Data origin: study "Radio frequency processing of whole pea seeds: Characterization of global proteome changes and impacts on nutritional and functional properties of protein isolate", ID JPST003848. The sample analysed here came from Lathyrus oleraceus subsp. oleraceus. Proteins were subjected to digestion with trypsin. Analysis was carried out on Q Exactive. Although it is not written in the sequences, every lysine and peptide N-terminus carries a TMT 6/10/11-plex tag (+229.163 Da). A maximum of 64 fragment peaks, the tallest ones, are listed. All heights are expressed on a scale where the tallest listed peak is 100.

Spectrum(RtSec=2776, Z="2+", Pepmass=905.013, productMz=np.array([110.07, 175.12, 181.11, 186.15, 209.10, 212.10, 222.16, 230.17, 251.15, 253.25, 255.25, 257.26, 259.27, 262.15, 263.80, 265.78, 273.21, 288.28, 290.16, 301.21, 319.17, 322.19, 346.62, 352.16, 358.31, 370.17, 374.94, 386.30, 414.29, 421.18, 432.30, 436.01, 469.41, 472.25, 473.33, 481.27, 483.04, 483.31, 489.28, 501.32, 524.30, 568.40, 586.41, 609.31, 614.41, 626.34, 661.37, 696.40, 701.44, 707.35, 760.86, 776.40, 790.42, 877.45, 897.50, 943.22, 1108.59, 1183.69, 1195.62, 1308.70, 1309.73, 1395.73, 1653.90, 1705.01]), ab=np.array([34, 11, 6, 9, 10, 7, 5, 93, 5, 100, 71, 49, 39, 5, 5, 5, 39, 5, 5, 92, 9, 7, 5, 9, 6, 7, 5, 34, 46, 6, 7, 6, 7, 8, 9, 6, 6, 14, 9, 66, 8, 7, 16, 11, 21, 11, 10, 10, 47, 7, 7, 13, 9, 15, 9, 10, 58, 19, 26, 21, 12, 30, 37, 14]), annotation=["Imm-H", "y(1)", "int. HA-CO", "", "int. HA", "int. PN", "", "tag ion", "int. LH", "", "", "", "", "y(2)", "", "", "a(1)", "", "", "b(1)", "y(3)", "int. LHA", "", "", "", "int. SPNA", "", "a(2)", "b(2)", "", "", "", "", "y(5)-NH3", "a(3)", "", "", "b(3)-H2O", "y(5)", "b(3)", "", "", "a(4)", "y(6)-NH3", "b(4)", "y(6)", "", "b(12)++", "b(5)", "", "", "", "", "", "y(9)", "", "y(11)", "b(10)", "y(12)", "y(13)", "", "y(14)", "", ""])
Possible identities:
1. AISLSPNASLHAVGSR | very high
Mods: only the fixed ones; Elemental formula: C75[13C]4H134N23[15N]O24; Calculated monoisotopic mass: 1808.0107 Da; Share of listed intensity explained: 61%; Cleavages seen: 12 of 15; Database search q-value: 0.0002; Source protein: Gfo/Idh/MocA-like oxidoreductase N-terminal domain-containing protein (KIW84_012615, A0A9D5GWY1); Protein positions: 24-39; Order taken from the database: P6-N7, A8-L10